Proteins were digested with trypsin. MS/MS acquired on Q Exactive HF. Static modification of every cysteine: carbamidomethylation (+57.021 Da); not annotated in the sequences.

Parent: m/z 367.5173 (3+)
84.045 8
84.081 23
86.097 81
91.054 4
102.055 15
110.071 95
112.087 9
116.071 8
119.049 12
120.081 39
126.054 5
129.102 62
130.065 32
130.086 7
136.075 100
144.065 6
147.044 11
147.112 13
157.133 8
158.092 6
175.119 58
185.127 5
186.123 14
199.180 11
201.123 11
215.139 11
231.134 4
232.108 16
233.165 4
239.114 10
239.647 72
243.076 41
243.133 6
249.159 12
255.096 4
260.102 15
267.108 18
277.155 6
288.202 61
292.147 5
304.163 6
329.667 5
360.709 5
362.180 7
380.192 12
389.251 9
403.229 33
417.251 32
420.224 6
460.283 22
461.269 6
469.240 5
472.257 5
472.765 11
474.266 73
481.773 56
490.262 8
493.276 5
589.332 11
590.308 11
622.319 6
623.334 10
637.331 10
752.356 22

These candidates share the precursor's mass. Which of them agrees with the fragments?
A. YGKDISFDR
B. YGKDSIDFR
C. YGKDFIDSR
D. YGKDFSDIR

YGKDFSDIR, labeled D. Ion types: b and y; matched: 4 for A, 4 for B, 5 for C and 7 for D.

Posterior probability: 99%
Peak annotations:
y1+ 175.119
y2+ 288.202
y3+ 403.229
y4+ 490.262
y5+ 637.331
y6+ 752.356
y8++ 469.240
y1-NH3+ 158.092
immonium K-NH3 84.081
immonium L/I 86.097
immonium R-NH3 112.087
immonium F 120.081
immonium Y 136.075